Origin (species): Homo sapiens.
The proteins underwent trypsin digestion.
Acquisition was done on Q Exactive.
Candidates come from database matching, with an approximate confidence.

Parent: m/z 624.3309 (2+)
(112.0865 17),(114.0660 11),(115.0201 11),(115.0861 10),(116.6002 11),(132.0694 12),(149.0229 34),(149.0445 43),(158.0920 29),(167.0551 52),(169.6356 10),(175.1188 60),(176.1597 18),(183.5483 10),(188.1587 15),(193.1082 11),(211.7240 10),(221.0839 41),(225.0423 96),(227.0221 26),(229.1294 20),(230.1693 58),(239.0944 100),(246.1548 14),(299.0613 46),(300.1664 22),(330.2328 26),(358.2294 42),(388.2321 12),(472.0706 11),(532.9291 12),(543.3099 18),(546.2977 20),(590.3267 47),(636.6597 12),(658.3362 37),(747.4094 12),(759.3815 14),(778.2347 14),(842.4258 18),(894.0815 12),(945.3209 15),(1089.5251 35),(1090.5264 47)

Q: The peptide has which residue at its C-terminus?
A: Arginine (R)

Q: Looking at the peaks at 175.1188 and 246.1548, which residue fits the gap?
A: The distance between the peaks is 71.0360, which fits the residue mass of alanine (A), 71.0371.

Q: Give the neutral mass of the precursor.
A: Result 1246.647 Da; calc: (m/z − 1.00728) × 2.

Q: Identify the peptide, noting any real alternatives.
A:
* (tmt)-QQGDTTAAAR (0.99)

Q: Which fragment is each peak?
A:
  112.09 R-NH3 immonium
  158.09 y1-NH3
  175.12 y1
  229.13 y2-NH3
  230.17 intact tag
  246.15 y2
  300.17 y3-NH3
  330.23 a1
  358.23 b1
  388.23 y4
  543.31 b3
  590.33 y6
  658.34 b4
  759.38 b5
  842.43 b6-H2O

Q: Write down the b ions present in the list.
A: b1, b3, b4 and b5.

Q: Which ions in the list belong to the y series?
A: y1, y2, y4 and y6.